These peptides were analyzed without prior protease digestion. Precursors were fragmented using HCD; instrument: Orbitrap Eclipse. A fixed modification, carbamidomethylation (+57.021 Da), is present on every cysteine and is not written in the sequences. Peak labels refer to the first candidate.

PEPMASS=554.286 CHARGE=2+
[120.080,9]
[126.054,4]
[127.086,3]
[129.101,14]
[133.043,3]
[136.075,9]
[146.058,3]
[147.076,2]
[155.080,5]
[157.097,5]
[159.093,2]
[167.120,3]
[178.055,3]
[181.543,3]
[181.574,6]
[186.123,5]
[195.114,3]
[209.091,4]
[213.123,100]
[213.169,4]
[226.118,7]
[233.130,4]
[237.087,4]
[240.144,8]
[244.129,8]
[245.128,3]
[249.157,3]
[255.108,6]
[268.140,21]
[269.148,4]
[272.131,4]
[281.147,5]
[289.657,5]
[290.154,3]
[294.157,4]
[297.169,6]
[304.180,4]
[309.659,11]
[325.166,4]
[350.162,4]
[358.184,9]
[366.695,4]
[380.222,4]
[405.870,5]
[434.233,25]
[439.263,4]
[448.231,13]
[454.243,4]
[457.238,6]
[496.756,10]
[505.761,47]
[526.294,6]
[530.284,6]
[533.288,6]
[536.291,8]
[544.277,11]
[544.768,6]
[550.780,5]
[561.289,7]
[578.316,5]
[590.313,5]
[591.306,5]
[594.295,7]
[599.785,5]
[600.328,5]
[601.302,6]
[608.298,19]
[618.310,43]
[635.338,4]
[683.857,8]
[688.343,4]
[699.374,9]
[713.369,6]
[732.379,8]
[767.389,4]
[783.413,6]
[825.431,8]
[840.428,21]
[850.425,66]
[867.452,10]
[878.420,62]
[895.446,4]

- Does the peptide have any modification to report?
  Yes, it carries cyclisation to pyroglutamate on the N-terminus.

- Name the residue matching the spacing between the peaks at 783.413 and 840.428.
  The residue matching the gap of 57.015 is glycine (G), residue mass 57.021.

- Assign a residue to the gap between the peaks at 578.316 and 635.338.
  The residue mass of glycine (G) is 57.021, which matches the gap of 57.022.

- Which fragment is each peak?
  {"213.123": "y2 +PP", "783.413": "y7", "840.428": "y8 +G", "268.140": "b2 +(pyro)-QR", "325.166": "b3 +G", "578.316": "b5 +PR", "289.657": "b5++", "635.338": "b6 +G", "732.379": "b7 +P", "366.695": "b7++", "895.446": "b8 +Y", "448.231": "b8++", "496.756": "b9++ +P", "195.114": "y2-H2O", "561.289": "b5-NH3", "281.147": "b5-NH3++", "618.310": "b6-NH3", "309.659": "b6-NH3++", "358.184": "b7-NH3++", "878.420": "b8-NH3", "240.144": "a2", "297.169": "a3", "867.452": "a8", "127.086": "internal GP-CO", "155.080": "internal GP", "136.075": "immonium Y"}

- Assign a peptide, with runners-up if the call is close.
  (pyro)-QRGPRGPYPP
P(correct): 99%
Could also be: none

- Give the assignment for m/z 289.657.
  The peak at m/z 289.657 comes from b5++, that is, the first 5 residues (QRGPR), charge 2+.

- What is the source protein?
  Submaxillary gland androgen-regulated protein 3A (SMR3A, Q99954), residues 23 to 32 (other genes whose proteins hold it: 1).

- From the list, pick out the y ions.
  y2, y7 and y8.

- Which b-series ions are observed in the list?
  b2, b3, b5, b6, b7, b8 and b9.